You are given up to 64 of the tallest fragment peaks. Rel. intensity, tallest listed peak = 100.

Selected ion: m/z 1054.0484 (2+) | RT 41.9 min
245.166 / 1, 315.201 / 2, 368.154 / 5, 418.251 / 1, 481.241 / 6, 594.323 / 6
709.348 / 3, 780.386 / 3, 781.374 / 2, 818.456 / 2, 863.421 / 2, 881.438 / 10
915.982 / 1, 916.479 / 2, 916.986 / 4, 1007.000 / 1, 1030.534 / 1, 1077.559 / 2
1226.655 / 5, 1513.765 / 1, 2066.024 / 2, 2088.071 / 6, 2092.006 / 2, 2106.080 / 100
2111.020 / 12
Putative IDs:
1. THEIIDATPVPDWAFVAPK | 99%
Precursor error: +1.7 ppm
Backbone bonds with an ion: 9 of 18
Species: Caulobacter vibrioides
Order not shown by the fragments: T1-E3, P9-V10, P11-D12, W13-V16, A17-K19
Assignments:
  881.438 b8
  481.241 b4
  594.323 b5
  1226.655 y11
  368.154 b3
  780.386 b7
  709.348 b6
  315.201 y3
  818.456 y7
  1077.559 b10
  863.421 b8-H2O
  1513.765 y14
  1030.534 y9

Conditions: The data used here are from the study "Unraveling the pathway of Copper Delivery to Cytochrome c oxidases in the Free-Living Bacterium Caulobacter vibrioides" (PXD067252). The biological source of the sample is Caulobacter vibrioides NA1000. Washed cell pellets lysed by pressure disruption with 0.01% SDS; FASP with DTT/iodoacetamide and overnight trypsin digestion; nanoElute C18 25 cm nano-LC coupled to timsTOF Pro, DDA-PASEF, Mascot search. The sample: strain: NA1000; material: whole cells. The peptides come from proteins digested with trypsin. Measurements were performed with timsTOF Pro as the instrument.